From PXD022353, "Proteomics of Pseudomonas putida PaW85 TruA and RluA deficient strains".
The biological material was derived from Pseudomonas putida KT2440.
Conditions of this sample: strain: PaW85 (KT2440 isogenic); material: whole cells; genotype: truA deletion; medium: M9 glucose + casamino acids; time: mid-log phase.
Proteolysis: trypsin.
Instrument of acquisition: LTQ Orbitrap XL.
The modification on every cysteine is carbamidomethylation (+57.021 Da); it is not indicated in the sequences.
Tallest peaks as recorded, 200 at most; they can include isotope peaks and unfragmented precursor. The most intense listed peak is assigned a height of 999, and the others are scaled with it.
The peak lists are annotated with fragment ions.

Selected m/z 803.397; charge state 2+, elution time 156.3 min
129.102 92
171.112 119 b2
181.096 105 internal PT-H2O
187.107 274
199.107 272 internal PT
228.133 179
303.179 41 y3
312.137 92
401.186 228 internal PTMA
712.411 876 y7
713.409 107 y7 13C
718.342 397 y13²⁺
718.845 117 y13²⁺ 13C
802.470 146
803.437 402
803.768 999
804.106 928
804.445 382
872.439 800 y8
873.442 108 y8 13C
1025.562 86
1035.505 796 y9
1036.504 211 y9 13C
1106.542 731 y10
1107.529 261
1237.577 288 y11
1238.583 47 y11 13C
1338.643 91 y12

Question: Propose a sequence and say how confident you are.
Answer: {"GLPTMAYCPLAQAGR": "secure"}

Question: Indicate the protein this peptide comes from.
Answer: Methylglyoxal reductase (yeaE, Q88I81), residues 160 to 174.

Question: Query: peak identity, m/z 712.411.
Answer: The ion y7 gives the peak at m/z 712.411; it corresponds to the last 7 residues (PLAQAGR), charge 1+.

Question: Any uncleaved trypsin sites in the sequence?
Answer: Zero missed sites.

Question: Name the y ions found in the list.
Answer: y3, y7, y8, y9, y10, y11, y12 and y13.